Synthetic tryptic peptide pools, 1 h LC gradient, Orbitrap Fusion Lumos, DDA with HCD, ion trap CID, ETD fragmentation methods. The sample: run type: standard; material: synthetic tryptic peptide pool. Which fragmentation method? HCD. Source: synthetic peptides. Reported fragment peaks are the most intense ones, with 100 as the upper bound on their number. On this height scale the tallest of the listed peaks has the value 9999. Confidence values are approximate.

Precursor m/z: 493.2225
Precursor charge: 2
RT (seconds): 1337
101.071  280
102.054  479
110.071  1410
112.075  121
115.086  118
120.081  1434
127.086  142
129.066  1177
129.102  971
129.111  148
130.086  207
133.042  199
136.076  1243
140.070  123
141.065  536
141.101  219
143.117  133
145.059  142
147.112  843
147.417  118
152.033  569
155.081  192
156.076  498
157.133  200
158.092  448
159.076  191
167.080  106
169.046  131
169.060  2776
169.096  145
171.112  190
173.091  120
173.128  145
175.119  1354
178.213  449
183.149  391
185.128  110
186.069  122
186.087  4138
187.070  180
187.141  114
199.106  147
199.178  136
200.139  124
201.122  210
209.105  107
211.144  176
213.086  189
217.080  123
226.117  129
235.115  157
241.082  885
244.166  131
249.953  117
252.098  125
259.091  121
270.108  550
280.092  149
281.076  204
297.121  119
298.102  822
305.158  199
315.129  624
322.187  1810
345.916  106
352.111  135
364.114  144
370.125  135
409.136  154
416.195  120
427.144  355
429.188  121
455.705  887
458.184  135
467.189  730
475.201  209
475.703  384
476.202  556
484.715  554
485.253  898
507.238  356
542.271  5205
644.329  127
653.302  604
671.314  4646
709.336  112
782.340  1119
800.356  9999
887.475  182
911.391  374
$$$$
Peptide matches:
#1 GQEEGYFR (firm)
Chemical formula: C43H60N12O15; Explained intensity: 71%; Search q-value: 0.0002; Observed mass: 984.430 Da; Termini: one end was not made by the enzyme
Peaks accounted for:
  101.071 immonium Q
  102.054 immonium E
  120.081 immonium F
  129.111 immonium R
  136.076 immonium Y
  158.092 a2
  159.076 int EG-CO
  169.060 b2-NH3
  175.119 y1
  186.087 b2
  187.070 int EG
  241.082 int EE-H2O
  259.091 int EE
  297.121 b3-H2O
  298.102 b3-NH3
  305.158 y2-NH3
  315.129 b3
  322.187 y2
  427.144 b4-NH3
  455.705 y7-H2O^2+
  485.253 y3
  542.271 y4
  653.302 y5-H2O
  671.314 y5
  782.340 y6-H2O
  800.356 y6
  911.391 y7-NH3